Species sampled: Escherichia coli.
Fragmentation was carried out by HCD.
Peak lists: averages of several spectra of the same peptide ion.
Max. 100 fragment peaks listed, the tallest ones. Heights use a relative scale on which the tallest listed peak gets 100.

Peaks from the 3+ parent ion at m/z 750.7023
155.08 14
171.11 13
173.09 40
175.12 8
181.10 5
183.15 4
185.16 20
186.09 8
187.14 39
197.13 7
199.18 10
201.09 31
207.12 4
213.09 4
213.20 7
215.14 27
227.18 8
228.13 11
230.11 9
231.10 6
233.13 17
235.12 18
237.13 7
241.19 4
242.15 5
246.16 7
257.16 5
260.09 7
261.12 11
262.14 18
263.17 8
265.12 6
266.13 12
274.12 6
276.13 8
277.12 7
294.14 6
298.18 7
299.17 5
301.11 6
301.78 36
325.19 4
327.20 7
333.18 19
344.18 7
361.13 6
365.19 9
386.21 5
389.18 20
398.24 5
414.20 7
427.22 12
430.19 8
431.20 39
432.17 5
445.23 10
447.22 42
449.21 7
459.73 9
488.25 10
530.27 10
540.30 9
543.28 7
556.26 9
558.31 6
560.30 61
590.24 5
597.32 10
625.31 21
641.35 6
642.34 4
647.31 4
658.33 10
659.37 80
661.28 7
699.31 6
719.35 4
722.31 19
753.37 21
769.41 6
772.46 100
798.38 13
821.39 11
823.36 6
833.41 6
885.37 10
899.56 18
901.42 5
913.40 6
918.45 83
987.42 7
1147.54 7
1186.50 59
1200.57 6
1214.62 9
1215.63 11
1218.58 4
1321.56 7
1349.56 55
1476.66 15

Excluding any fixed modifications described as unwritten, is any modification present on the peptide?
Yes, specifically oxidation on I13.

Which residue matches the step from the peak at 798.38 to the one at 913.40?
The gap is 115.02, which matches aspartate (D), residue mass 115.03.

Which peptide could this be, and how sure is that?
  AEYTPHVDTGDYI[Oxidation]IVLNADK (confidence 0.99)

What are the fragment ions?
y2 (262.14), y3 (333.18), y4 (447.22), y5 (560.30), y6 (659.37), y7 (772.46), b2 (201.09), b6 (699.31), b7 (798.38), b8 (913.40), b11 (1186.50), b12 (1349.56), y4-NH3 (430.19), y5-NH3 (543.28), y6-NH3 (642.34), a2 (173.09), a12 (1321.56), internal-LNA (299.17), internal-NAD (301.11), internal-VLN (327.20), internal-VLNA (398.24), internal-LNAD (414.20), internal-PHVD (449.21)

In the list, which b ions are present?
b2, b6, b7, b8, b11 and b12.

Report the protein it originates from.
Large ribosomal subunit protein uL13 (rplM, P0AA10), residues 42 to 61.